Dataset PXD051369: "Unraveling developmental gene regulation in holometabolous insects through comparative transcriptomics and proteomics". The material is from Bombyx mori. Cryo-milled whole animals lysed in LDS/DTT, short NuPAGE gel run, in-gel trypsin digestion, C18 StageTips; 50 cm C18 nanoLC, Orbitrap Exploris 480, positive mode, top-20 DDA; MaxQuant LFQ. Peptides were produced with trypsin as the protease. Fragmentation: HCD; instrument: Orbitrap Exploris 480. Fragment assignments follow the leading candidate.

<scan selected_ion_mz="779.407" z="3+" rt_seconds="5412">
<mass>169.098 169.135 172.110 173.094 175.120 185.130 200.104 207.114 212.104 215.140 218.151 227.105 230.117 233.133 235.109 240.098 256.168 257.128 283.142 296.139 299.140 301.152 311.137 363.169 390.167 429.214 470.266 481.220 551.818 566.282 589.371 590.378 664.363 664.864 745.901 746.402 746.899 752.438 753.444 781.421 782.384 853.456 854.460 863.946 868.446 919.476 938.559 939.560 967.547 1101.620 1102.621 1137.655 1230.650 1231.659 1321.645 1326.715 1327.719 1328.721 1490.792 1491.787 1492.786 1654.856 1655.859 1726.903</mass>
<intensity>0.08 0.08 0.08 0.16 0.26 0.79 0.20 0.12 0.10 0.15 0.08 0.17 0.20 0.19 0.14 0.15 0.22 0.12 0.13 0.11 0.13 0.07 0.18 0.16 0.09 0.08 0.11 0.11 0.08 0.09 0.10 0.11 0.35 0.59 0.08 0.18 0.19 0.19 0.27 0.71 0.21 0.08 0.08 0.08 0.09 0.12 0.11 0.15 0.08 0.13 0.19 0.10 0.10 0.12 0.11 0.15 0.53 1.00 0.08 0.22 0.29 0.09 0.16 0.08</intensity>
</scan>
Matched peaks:
175.12	y_1 +R
589.37	y_5
752.44	y_6 +Y
1326.72	y_10
185.13	b_2 +AL
256.17	b_3 +A
Top candidate: ALATQQAYYPEYK[+57.0215]YTSILR - 0.35
Measured neutral mass: 2335.199 Da